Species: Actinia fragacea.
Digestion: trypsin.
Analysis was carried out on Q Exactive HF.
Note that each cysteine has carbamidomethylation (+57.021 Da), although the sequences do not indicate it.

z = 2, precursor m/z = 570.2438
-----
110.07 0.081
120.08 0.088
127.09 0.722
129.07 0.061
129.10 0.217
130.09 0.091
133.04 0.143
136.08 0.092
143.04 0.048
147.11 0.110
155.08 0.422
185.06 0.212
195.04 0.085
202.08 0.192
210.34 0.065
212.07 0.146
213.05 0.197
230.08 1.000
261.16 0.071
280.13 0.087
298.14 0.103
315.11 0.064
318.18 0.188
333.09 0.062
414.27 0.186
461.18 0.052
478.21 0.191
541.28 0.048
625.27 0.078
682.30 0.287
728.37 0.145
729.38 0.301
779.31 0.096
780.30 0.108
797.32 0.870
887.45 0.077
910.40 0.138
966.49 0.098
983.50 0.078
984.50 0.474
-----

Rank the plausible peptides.
DNIDGFCGNK
Est. probability: 99%
Also possible: none close

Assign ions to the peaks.
120.08 = immonium F; 129.10 = y1-H2O; 130.09 = y1-NH3; 133.04 = immonium C(cam); 147.11 = y1; 202.08 = a2; 212.07 = b2-H2O; 213.05 = b2-NH3; 230.08 = b2; 261.16 = y2; 318.18 = y3; 461.18 = y4-NH3; 478.21 = y4; 625.27 = y5; 682.30 = y6; 779.31 = y7-H2O; 780.30 = y7-NH3; 797.32 = y7; 910.40 = y8

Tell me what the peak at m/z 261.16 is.
Identity of m/z 261.16: y2 - the last 2 residues (NK), charge 1+.

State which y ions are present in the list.
y1, y2, y3, y4, y5, y6, y7 and y8.

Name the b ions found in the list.
b2.

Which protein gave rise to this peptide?
Cholinesterase 1-like (LOC116287350, A0A6P8HBL6, Actinia tenebrosa), residues 209 to 218 (not unique: other genes encoding it, 1).